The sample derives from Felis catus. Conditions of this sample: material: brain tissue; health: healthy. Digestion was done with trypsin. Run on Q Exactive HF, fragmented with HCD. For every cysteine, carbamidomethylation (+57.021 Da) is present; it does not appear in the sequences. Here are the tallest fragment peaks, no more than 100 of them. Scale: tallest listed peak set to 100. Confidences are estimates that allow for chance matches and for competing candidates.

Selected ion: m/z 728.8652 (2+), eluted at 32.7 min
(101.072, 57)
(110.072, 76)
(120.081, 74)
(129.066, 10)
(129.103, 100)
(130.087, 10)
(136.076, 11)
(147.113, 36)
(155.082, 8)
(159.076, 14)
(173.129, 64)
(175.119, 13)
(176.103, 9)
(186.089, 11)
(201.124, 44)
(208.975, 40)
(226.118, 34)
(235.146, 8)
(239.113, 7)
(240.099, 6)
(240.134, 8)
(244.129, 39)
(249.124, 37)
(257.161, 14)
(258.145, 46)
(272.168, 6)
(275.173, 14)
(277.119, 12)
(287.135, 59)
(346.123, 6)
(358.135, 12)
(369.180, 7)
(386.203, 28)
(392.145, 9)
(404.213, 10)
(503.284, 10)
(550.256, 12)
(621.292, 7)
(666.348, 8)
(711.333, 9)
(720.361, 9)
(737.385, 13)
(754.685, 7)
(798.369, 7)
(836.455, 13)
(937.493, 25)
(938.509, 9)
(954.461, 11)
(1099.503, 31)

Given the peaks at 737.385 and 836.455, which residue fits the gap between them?
The separation is 99.070, consistent with valine (V) at residue mass 99.068.

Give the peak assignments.
Imm-Q at 101.072; Imm-F at 120.081; y1-H2O at 129.103; y1-NH3 at 130.087; Imm-Y at 136.076; y1 at 147.113; a2 at 249.124; y2-H2O at 257.161; y2-NH3 at 258.145; y2 at 275.173; b2 at 277.119; y3-H2O at 386.203; b3 at 392.145; y3 at 404.213; y4 at 503.284; b5 at 621.292; y5 at 666.348; b6 at 720.361; y6 at 737.385; y7 at 836.455; y8 at 937.493; b8 at 954.461

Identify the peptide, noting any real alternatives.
{"FEDKTVAYVEQK": "99%"}

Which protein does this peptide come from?
Protein disulfide-isomerase (PDIA3, A0ABI8ACP4), residues 215 to 226.

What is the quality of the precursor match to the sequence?
The calculated m/z equals 728.8696; accordingly, the error equals -6.0 ppm.

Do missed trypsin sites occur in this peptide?
Yes, 1: after K4.

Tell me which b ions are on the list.
b2, b3, b5, b6 and b8.